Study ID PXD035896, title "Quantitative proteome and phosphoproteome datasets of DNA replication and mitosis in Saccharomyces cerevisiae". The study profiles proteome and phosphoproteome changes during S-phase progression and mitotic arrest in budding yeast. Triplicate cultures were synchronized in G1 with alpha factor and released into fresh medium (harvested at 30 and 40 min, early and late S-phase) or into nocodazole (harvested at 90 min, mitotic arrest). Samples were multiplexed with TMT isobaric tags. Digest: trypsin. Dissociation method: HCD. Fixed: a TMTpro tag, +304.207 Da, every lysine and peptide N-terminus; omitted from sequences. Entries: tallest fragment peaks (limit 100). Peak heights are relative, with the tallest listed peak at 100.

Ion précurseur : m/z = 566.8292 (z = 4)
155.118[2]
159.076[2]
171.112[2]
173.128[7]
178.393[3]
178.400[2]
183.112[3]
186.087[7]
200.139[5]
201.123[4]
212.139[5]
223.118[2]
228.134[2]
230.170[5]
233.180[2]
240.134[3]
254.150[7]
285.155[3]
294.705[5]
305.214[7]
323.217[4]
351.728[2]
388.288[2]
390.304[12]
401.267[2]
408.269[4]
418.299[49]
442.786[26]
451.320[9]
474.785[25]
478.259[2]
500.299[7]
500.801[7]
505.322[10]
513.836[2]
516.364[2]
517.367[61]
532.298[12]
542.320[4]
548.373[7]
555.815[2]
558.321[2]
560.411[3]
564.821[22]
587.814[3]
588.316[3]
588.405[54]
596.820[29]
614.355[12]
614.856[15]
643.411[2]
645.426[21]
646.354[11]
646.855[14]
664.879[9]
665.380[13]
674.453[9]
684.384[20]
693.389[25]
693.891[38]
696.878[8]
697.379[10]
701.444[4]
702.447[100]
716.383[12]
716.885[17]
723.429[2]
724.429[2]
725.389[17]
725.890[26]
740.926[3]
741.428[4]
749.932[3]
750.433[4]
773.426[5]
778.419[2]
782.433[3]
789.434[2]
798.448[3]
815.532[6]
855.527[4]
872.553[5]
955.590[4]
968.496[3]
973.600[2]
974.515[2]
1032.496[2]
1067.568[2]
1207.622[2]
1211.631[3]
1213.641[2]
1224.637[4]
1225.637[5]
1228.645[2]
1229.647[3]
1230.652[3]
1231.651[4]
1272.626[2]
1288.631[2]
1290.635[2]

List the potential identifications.
IVANLGTVEDM[Oxidation]RPPK
P(correct): 99%

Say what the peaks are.
702.447  b4
517.367  b2
588.405  b3
418.299  b1
693.891  y10-CH4SO(2+)+i
596.820  y7(2+)
725.890  y10(2+)+i
442.786  y5-CH4SO(2+)
474.785  y5(2+)
693.389  y10-CH4SO(2+)
564.821  y7-CH4SO(2+)
645.426  y3
725.389  y10(2+)
716.885  y10-H2O(2+)+i
614.856  y8-CH4SO(2+)+i
646.855  y8(2+)+i
665.380  y9-CH4SO(2+)+i
614.355  y8-CH4SO(2+)
390.304  a1
716.383  y10-H2O(2+)
532.298  y6(2+)
646.354  y8(2+)
697.379  y9(2+)+i
674.453  a4
664.879  y9-CH4SO(2+)
451.320  y1
696.878  y9(2+)
186.087  internal-AN
548.373  y2
500.801  y6-CH4SO(2+)+i
173.128  internal-TV-CO
305.214  cleaved tag
500.299  y6-CH4SO(2+)
815.532  b5
200.139  internal-NL-CO
872.553  b6
855.527  b6-NH3
955.590  b7-H2O
201.123  internal-TV
323.217  y3(2+)
588.316  y7-H2O(2+)+i
285.155  internal-VAN
560.411  a3
587.814  y7-H2O(2+)
183.112  internal-TV-H2O
401.267  y4(2+)
171.112  internal-VA
228.134  internal-NL
973.600  b7
159.076  internal-GT

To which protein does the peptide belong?
Diphosphoinositol polyphosphate phosphohydrolase DDP1 (DDP1, Q99321), residues 91 to 105.

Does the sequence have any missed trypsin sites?
No, none.

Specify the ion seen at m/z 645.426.
Ion: y3. m/z: 645.426. Corresponds to the last 3 residues (PPK), charge 1+.